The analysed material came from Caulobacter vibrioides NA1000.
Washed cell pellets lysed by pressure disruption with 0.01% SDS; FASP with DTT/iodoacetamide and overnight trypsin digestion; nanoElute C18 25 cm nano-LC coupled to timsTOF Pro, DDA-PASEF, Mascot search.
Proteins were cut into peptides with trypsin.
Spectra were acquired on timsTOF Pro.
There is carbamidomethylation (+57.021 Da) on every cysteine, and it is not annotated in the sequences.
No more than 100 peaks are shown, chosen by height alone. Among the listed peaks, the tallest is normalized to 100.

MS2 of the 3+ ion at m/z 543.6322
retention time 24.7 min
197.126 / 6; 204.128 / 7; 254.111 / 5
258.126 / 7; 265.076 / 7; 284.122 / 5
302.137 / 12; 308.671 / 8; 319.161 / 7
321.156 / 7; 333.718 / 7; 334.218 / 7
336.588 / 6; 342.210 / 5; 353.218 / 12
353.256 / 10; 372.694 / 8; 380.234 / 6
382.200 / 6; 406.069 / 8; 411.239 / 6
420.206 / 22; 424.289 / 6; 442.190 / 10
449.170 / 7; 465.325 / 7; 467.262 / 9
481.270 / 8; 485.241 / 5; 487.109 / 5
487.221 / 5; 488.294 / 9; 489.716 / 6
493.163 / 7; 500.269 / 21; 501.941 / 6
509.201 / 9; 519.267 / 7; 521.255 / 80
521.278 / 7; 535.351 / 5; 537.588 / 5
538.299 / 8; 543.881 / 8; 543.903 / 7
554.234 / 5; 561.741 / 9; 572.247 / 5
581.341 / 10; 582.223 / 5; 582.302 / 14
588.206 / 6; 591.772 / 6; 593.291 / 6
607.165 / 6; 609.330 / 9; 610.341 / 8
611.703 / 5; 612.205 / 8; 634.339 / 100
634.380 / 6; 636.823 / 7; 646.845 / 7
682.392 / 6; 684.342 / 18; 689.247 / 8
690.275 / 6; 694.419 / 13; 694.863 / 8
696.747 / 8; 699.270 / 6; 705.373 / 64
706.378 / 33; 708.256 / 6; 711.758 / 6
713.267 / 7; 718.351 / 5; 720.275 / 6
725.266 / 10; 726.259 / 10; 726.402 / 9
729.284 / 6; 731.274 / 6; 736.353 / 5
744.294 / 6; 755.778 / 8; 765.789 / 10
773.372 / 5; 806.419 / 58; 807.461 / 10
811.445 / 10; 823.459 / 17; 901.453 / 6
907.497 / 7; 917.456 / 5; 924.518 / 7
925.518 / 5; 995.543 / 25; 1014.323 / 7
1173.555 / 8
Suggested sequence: IKPVAGGAETALTTDGK - fairly high, 90%
Mods: none | Molecular formula: C70H121N19O25 | Intensity explained: 44% | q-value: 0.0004 | From protein: Xaa-pro dipeptidyl-peptidase (CCNA_02237, A0A0H3CBJ5) | Species: Caulobacter vibrioides | Peptide ends: one end was not made by the enzyme | Order not shown by the fragments: I1-A8, D15-K17
Explained peaks: 197.13 int. PV, 302.14 y3-NH3+, 308.67 y6-H2O++, 319.16 y3+, 420.21 y4+, 521.26 y5+, 634.34 y6+, 636.82 y14-H2O++, 694.42 b8+, 705.37 y7+, 706.38 y7+ M+1, 806.42 y8+, 823.46 b9+, 917.46 y9-H2O+, 924.52 b10+, 925.52 b10+ M+1, 995.54 b11+, 1173.56 y13-H2O+